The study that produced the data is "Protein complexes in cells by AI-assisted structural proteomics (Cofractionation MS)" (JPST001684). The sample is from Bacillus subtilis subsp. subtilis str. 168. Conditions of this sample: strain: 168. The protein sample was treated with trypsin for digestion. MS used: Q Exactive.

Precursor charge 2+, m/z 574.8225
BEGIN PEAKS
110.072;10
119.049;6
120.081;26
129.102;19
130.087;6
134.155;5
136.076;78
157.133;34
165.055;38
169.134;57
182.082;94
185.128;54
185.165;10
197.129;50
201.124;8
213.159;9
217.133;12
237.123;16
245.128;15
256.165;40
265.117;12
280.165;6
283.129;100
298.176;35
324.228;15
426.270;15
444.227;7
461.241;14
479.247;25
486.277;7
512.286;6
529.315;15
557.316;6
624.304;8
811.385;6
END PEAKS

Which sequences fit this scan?
LAALMGLPVTY [high]

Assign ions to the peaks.
136.08: imm. Y, 157.13: a2, 169.13: int. PV-CO, 182.08: y1, 185.13: b2, 197.13: int. PV, 201.12: int. VT, 256.17: b3, 265.12: y2-H2O, 280.17: int. PVT-H2O, 283.13: y2, 298.18: int. PVT, 461.24: y4-H2O, 479.25: y4, 529.32: a6, 557.32: b6

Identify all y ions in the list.
y1, y2 and y4.